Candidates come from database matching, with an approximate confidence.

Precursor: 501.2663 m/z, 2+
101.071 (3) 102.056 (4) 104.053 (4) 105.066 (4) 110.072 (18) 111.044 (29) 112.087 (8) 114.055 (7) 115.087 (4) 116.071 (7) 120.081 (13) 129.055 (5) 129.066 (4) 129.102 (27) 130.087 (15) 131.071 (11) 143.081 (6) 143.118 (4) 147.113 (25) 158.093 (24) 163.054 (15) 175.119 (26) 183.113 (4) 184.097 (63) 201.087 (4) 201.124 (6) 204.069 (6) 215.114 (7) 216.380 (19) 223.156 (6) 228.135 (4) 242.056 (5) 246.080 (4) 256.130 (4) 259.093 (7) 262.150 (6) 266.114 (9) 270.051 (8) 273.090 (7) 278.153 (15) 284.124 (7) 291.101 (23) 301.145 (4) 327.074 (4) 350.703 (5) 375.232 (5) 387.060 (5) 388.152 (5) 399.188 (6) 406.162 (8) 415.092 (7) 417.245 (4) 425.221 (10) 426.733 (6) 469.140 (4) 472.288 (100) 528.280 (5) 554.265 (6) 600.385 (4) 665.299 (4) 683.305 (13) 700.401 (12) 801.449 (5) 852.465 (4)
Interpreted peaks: y1 +R = 175.119, y2 +S = 262.150, y3 +L = 375.232, y4 +P = 472.288, y5 +K[Succinyl] = 700.401, y5++ = 350.703, y6 +T = 801.449, b1 +[Acetyl]-A = 114.055, b2 +S = 201.087, y1-NH3 = 158.093, y4-NH3++ = 228.135, b3-H2O = 284.124, R-NH3 immonium = 112.087
Candidate peptides:
1. [Acetyl]-ASTK[Succinyl]PLSR	very high, 99%
Molecular formula: C42H72N12O16
Monoisotopic mass: 1000.5189 Da
Precursor mass error: -0.9 ppm
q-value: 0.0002
Protein match: Oxaloacetate tautomerase FAHD1, mitochondrial (Fahd1, Q8R0F8)
Residues: 2-9
Species: Mus musculus

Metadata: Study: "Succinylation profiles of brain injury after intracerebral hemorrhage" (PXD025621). The sample derives from Mus musculus. Protein cleavage by trypsin. Fragment spectra were generated by HCD and measured on Q Exactive HF.